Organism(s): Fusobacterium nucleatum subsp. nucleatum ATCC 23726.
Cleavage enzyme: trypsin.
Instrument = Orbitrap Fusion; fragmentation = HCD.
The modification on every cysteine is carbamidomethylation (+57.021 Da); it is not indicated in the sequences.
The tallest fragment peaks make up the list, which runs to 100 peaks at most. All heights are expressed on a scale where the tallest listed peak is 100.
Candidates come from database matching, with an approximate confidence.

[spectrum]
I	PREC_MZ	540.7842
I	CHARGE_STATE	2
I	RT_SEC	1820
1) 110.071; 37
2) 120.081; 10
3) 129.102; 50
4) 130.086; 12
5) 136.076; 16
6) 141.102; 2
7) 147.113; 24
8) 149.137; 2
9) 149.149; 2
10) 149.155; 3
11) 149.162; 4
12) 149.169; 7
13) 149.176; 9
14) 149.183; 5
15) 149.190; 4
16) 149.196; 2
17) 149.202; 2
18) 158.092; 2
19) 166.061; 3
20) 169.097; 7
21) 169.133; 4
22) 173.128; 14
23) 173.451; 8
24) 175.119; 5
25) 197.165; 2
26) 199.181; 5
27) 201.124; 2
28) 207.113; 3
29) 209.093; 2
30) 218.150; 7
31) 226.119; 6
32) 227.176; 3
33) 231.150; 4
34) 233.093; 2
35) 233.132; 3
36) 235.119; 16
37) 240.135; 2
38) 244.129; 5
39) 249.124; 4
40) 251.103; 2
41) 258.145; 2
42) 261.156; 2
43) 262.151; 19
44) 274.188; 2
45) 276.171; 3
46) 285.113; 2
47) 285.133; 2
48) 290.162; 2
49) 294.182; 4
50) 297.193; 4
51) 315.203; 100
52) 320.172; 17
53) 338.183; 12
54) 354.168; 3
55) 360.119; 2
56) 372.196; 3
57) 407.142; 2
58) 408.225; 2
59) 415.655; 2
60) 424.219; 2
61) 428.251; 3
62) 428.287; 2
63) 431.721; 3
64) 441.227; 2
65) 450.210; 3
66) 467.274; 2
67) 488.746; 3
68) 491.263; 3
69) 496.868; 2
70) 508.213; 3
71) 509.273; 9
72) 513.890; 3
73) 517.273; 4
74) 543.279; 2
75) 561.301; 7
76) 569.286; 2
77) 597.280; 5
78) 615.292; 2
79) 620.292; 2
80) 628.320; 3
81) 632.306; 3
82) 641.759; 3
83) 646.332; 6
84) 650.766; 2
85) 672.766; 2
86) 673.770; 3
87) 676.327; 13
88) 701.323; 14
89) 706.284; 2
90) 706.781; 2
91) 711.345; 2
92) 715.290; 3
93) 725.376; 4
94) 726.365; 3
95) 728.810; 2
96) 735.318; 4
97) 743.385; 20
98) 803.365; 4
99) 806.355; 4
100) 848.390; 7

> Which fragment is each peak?
y1 (147.113), y2 (294.182), y3 (408.225), y4 (509.273), y5 (646.332), y6 (743.385), y6 2+ (372.196), b2 (201.124), b3 (338.183), y1-H2O (129.102), y1-NH3 (130.086), y2-H2O (276.171), y4-H2O (491.263), y5-H2O (628.320), y6-H2O (725.376), y6-NH3 (726.365), y7-H2O 2+ (431.721), b3-H2O (320.172), a2 (173.128), internal-PHTN (450.210), internal-PHTNF (597.280), Imm-H (110.071), Imm-F (120.081)

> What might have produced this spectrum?
SIHPHTNFK - secure

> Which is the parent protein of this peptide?
Elongation factor Tu (tuf, Q8R603), residues 298 to 306.

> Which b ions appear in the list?
b2 and b3.

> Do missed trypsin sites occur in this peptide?
No missed cleavages.